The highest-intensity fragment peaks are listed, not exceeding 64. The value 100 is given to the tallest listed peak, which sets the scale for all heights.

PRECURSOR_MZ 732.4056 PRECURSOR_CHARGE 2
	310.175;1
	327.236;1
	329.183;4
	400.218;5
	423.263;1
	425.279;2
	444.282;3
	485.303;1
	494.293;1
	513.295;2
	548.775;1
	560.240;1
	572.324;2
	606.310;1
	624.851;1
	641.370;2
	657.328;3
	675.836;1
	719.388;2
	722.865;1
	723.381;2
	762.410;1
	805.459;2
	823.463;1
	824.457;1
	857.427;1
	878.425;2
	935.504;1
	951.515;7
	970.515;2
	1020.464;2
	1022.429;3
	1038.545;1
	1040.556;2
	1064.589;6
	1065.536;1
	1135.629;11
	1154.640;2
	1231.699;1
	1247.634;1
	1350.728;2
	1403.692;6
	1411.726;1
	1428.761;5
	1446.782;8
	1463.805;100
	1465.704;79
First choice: K[Lactyl]QALQDTLALYK [90%]
Modifications: lactylation on K1
Chemical formula: C66H110N16O21
Bond coverage: 8 of 11
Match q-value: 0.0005
Organism: Mus musculus
Order not fixed by the main ion series: K1-Q2, D6-T7, Y11-K12
Matched peaks:
	310.175;1 y2
	327.236;1 ?
	329.183;4 b2
	400.218;5 b3
	423.263;1 y3
	425.279;2 ?
	444.282;3 ?
	485.303;1 ?
	494.293;1 y4
	513.295;2 b4
	548.775;1 ?
	560.240;1 ?
	572.324;2 ?
	606.310;1 ?
	624.851;1 ?
	641.370;2 b5
	657.328;3 ?
	675.836;1 ?
	719.388;2 ?
	722.865;1 ?
	723.381;2 ?
	762.410;1 ?
	805.459;2 y7-H2O
	823.463;1 y7
	824.457;1 ?
	857.427;1 b7
	878.425;2 ?
	935.504;1 ?
	951.515;7 y8
	970.515;2 b8
	1020.464;2 ?
	1022.429;3 ?
	1038.545;1 ?
	1040.556;2 ?
	1064.589;6 y9
	1065.536;1 ?
	1135.629;11 y10
	1154.640;2 b10
	1231.699;1 ?
	1247.634;1 ?
	1350.728;2 ?
	1403.692;6 ?
	1411.726;1 ?
	1428.761;5 ?
	1446.782;8 ?
	1463.805;100 precursor
	1465.704;79 ?

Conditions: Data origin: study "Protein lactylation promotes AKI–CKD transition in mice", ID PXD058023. Origin (species): Mus musculus. Kidney tissue ground in liquid nitrogen and lysed in 8 M urea with deacetylase inhibitors (NAM, TSA). Proteins reduced with DTT, alkylated with iodoacetamide and digested with trypsin. Lactyl-lysine peptides enriched, analysed by LC-MS/MS on a timsTOF Pro. Sample details: material: kidney. Proteolysis was carried out with trypsin. Spectra from timsTOF Pro. Fragment m/z values are singly charged equivalents where a charge could be assigned, and as recorded otherwise.